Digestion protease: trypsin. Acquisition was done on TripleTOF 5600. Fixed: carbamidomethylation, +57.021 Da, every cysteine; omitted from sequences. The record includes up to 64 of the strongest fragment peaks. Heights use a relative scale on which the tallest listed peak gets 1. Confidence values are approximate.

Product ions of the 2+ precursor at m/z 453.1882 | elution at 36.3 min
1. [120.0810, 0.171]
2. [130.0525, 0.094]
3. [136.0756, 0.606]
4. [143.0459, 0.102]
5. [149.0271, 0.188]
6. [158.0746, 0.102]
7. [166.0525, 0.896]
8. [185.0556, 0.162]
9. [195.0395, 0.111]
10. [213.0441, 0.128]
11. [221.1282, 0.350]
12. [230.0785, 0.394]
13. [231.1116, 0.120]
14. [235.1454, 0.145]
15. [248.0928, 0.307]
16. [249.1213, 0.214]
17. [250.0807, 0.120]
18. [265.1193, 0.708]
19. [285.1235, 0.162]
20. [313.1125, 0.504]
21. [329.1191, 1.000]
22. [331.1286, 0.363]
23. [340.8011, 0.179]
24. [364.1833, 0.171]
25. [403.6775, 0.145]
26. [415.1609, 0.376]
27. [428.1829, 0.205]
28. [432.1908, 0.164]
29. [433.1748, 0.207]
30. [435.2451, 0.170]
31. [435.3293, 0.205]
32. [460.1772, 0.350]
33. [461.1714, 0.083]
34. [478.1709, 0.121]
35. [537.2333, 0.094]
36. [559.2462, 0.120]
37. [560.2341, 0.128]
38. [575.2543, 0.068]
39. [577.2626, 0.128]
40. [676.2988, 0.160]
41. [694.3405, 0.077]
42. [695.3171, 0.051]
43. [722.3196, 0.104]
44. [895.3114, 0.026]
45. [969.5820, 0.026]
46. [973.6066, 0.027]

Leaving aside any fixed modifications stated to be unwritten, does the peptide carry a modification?
Yes, specifically oxidation on M7.

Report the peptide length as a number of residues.
Peptide length = 7 residues.

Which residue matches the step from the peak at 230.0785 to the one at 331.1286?
Difference 101.0501, in line with threonine (T) (residue mass 101.0477).

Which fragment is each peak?
166.05 = y1, 329.12 = y2, 428.18 = y3, 575.25 = y4, 676.30 = y5, 230.08 = b2, 331.13 = b3, 577.26 = b5, 265.12 = y2-64, 313.11 = b3-18, 460.18 = b4-18, 461.17 = b4-17, 559.25 = b5-18, 560.23 = b5-17, 722.32 = b6-18, 221.13 = internal TF-28, 231.11 = internal TF-18, 249.12 = internal TF, 120.08 = immonium F, 136.08 = immonium Y

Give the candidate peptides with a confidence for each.
DNTFVYM[Oxidation], 0.99

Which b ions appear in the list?
b2, b3 and b5.

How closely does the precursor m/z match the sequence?
The expected m/z is 453.1891, making the error -2.0 ppm.

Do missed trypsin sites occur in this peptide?
No missed cleavages.